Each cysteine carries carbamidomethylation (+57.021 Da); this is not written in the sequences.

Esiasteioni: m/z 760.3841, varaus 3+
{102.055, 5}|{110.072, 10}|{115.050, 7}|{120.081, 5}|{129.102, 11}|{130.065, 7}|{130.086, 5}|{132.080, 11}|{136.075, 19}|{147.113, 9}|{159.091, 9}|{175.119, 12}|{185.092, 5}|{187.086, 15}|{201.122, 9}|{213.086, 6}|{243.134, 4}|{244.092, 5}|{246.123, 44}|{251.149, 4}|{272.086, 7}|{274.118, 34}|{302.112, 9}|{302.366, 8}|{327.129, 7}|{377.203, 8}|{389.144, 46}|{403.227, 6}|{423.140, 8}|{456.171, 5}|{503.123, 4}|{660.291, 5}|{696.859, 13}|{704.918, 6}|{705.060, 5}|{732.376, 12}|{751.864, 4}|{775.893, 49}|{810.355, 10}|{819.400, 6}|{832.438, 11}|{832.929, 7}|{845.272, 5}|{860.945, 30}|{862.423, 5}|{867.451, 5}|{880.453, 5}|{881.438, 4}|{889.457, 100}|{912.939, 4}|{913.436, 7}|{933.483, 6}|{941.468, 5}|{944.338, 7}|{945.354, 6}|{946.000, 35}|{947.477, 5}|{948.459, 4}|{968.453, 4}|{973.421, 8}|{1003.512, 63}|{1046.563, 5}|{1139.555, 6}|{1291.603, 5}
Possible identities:
1) SWDLGGISAPRPTPALGPGCNR (99%)
Elemental formula: C98H155N31O30S; Calculated monoisotopic mass: 2278.1277 Da; Precursor mass error: +1.2 ppm; Intensity explained: 64%; Bond coverage: 12 of 21; Protein match: PH and SEC7 domain-containing protein 1 (Psd, Q5DTT2); Protein positions: 126-147
Explained peaks: 115.050 = internal-GG; 159.091 = Imm-W; 175.119 = y1; 201.122 = internal-IS; 246.123 = a2; 274.118 = b2; 302.112 = internal-WD; 389.144 = b3; 660.291 = y6; 696.859 = y13++; 732.376 = y14++; 775.893 = y15++; 832.438 = y16++; 832.929 = y16++ 13C; 860.945 = y17++; 880.453 = y18-H2O++; 889.457 = y18++; 941.468 = y9; 946.000 = y19++; 1003.512 = y20++; 1139.555 = y11

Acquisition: Organisms in this study: Mus musculus and Rattus norvegicus. Experimental condition: material: brain membrane fraction; treatment: none (input membranes); method: Q Exactive HF-X, HCD top25. The enzyme used for digestion was trypsin. Fragment ions were generated by HCD.